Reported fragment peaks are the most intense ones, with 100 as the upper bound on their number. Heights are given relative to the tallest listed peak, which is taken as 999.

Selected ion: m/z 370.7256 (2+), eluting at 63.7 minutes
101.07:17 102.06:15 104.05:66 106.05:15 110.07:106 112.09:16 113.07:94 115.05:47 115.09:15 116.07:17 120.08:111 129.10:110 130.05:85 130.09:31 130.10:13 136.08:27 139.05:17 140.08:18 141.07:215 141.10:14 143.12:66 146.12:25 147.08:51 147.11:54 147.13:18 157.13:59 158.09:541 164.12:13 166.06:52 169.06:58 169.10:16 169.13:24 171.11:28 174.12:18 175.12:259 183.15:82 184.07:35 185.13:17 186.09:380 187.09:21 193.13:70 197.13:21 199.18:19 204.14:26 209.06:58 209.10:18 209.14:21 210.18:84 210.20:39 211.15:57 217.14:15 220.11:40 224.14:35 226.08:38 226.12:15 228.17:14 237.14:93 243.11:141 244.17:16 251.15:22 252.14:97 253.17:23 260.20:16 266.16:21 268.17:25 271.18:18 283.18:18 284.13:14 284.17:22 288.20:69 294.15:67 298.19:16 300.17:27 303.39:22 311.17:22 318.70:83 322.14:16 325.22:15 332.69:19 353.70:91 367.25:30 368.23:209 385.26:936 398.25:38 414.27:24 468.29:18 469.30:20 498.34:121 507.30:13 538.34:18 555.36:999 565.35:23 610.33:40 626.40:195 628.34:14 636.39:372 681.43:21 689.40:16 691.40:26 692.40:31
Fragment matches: 175.12 y1 | 288.20 y2 | 385.26 y3 | 498.34 y4 | 555.36 y5 | 626.40 y6 | 186.09 b2 | 243.11 b3 | 271.18 y2-NH3 | 367.25 y3-H2O | 368.23 y3-NH3 | 538.34 y5-NH3 | 169.06 b2-NH3 | 226.08 b3-NH3 | 158.09 a2 | 143.12 internal-GL-CO | 171.11 internal-GL | 183.15 internal-LP-CO | 211.15 internal-LP | 268.17 internal-GLP | 112.09 Imm-R-NH3
Proposed peptide: NAGLPIR
Confidence: 99%
Modifications: none
Precursor error: +3.5 ppm
Intensity explained: 57%
Bonds covered: 6 of 6
From protein: Leucine-rich PPR motif-containing protein, mitochondrial (bsf, Q9VJ86)
Measured neutral mass: 739.437 Da

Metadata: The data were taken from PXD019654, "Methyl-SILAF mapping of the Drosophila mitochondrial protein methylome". The sample was sourced from Drosophila melanogaster. The protease here was trypsin. Ions fragmented via HCD.